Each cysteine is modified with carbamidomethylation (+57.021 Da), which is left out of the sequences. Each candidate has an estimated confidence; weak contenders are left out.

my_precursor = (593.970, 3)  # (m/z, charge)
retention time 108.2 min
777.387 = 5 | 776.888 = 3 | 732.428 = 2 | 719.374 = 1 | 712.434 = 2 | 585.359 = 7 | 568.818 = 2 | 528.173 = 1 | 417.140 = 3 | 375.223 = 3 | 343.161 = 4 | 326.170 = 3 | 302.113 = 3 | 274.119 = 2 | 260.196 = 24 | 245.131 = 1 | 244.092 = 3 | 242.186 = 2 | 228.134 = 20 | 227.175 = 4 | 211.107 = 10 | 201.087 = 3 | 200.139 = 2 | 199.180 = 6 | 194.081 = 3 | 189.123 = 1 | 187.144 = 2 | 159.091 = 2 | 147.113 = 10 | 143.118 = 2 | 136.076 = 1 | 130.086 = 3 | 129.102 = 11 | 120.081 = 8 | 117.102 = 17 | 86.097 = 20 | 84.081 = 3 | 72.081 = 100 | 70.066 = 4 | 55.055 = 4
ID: VQDWDFEKFPIDLK (confident, 99%)
Modified residues: none | Monoisotopic mass: 1778.8879 Da | Explained intensity: 85% | Backbone bonds with an ion: 8 of 13 | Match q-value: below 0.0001 | From protein: Transketolase (CNAG_00866, J9VRL7) | Precursor neutral mass: 1778.888 Da
Ions assigned: 72.081 -> immonium V, 260.196 -> y2, 86.097 -> immonium L/I, 228.134 -> b2, 129.102 -> y1-H2O, 147.113 -> y1, 211.107 -> b2-NH3, 120.081 -> immonium F, 585.359 -> y5, 777.387 -> y12++ 13C, 70.066 -> immonium P, 343.161 -> b3, 776.888 -> y12++, 326.170 -> int. PID, 84.081 -> immonium K-NH3, 417.140 -> int. DWD, 302.113 -> int. DW, 375.223 -> y3, 244.092 -> int. QD, 130.086 -> y1-NH3, 274.119 -> int. DW-CO, 732.428 -> y6, 568.818 -> y9++, 200.139 -> a2, 242.186 -> y2-H2O, 159.091 -> immonium W, 719.374 -> y11++

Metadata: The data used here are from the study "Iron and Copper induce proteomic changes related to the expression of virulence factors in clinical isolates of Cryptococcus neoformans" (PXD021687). The sample material stems from Cryptococcus neoformans VNI. Recorded for this sample: strain: clinical isolate 2807 (VNI); material: cytoplasmic protein extract of yeast cells; medium: minimal medium. Protein cleavage by trypsin. The measurements were made on Q Exactive HF.